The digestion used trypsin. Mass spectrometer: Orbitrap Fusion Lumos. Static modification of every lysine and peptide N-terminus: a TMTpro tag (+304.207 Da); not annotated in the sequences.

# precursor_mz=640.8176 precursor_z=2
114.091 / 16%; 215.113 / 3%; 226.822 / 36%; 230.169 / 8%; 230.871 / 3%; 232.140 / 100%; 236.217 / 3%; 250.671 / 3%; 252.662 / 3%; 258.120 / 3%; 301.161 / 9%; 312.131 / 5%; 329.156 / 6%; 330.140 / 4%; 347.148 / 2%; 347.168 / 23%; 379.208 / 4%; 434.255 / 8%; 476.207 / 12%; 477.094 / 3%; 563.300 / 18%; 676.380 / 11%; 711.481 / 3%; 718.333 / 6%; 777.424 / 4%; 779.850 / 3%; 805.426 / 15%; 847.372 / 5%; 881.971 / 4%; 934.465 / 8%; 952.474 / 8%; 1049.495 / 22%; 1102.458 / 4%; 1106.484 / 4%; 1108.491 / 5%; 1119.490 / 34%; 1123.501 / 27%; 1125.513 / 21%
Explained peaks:
y2	232.140
y3	347.168
b6	1049.495
b2	563.300
b4	805.426
y4	476.207
b3	676.380
b1	434.255
b5	934.465
y3-H2O	329.156
y6	718.333
y7	847.372
y3-NH3	330.140
a4	777.424
y2-NH3	215.113
Candidate peptides:
  EEIEEN(deam)GR, probability 99%
Chemical formula: C46[13C]7H86N12[15N]2O22
Theoretical neutral mass: 1279.6217 Da
Error: -0.8 ppm
Intensity explained: 54%
Cleavages seen: 6 of 7
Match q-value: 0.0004
Organism: Bdellovibrio bacteriovorus
Measured neutral mass: 1279.621 Da